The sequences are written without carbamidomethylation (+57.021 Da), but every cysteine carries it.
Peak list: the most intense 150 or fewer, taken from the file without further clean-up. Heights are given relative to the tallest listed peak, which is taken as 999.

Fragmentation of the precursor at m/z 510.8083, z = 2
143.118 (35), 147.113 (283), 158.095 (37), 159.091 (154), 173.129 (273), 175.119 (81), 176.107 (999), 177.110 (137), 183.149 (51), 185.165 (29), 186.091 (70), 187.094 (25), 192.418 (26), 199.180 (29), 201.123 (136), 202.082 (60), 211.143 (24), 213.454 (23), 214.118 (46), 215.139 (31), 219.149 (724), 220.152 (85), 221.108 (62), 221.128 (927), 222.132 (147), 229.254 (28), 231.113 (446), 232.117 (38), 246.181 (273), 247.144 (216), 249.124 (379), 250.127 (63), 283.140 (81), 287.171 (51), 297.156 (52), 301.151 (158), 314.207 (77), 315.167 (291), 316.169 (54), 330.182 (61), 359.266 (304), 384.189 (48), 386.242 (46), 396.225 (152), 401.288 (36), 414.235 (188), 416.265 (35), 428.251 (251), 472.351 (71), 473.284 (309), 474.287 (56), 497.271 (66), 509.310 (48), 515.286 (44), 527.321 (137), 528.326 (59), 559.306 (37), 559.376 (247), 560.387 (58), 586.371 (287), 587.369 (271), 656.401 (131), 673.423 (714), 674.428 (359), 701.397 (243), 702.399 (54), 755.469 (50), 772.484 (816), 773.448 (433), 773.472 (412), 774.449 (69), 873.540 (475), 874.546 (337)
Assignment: FTVNSIIVK - confident
PTMs: none; Elemental formula: C48H81N11O13; Monoisotopic mass: 1019.6015 Da; Precursor error: +0.5 ppm; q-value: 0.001; Neutral mass: 1019.602 Da
Fragment assignments: 221.128 [a(2)+], 673.423 [y(6)+], 873.540 [y(8)+], 231.113 [b(2)-H2O+], 249.124 [b(2)+], 674.428 [y(6)+ iso1], 874.546 [y(8)+ iso1], 359.266 [y(3)+], 315.167 [internal TVN], 147.113 [y(1)+], 246.181 [y(2)+], 173.129 [internal TV-CO], 428.251 [internal NSII], 559.376 [y(5)+], 414.235 [internal VNSI], 301.151 [internal VNS], 222.132 [a(2)+ iso1], 201.123 [internal TV], 656.401 [y(6)-NH3+], 283.140 [internal VNS-H2O], 314.207 [internal SII], 472.351 [y(4)+], 250.127 [b(2)+ iso1], 330.182 [b(3)-H2O+], 202.082 [internal NS], 316.169 [internal TVN iso1], 297.156 [internal TVN-H2O], 755.469 [y(7)-NH3+], 214.118 [internal VN], 232.117 [b(2)-H2O+ iso1]

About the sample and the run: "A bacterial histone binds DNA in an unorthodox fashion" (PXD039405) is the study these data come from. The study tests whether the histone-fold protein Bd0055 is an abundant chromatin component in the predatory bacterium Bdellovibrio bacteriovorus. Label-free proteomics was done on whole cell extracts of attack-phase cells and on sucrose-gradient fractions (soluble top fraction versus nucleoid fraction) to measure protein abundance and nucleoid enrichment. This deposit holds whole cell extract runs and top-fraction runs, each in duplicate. Conditions of this sample: organism: Bdellovibrio bacteriovorus; material: cells; extract: whole cell extract; method: Q Exactive, HCD, 120 min gradient. Digestion protease: trypsin. Fragmentation | HCD.